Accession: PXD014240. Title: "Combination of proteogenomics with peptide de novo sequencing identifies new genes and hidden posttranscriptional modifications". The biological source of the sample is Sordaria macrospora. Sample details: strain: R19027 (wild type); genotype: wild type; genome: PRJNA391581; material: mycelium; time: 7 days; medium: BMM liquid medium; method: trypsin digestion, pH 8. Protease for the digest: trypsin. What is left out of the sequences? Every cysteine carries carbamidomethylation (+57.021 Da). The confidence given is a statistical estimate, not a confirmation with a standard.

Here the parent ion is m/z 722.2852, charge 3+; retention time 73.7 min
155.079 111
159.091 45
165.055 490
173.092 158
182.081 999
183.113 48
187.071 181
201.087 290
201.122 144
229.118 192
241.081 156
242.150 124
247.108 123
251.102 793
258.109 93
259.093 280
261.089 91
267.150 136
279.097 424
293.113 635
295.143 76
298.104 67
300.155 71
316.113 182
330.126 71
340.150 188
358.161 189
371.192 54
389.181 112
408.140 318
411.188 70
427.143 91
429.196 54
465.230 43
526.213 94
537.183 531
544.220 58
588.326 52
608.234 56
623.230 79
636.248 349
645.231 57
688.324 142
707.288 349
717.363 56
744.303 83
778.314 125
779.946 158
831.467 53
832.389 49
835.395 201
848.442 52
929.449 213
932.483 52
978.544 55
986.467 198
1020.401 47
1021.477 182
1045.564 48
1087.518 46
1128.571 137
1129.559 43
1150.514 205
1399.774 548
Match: DYEEVAADSMEGEEVEAEY
Match confidence: 90%
Also possible: none
Error: +1.1 ppm
Backbone bonds with an ion: 6 of 18
Protein match: Tubulin alpha chain (SMACR_08161, A0A8S8ZBB6)
Residues: 340-358
Taxon: Sordaria macrospora
Order not fixed by the main ion series: D1-Y2, A7-E18
Fragment ions: 182.081 (y1), 279.097 (b2), 408.140 (b3), 537.183 (b4), 636.248 (b5), 707.288 (b6), 293.113 (y2-H2O), 261.089 (b2-H2O), 251.102 (a2), 173.092 (int EA-CO), 187.071 (int AD), 201.087 (int EA), 201.122 (int EV-CO), 229.118 (int EV), 241.081 (int EE-H2O), 242.150 (int VAA), 258.109 (int AAD), 259.093 (int EE), 298.104 (int EGE-H2O), 300.155 (int EVA), 316.113 (int EGE), 340.150 (int EEV-H2O), 358.161 (int EEV), 371.192 (int EVAA), 429.196 (int EEVA)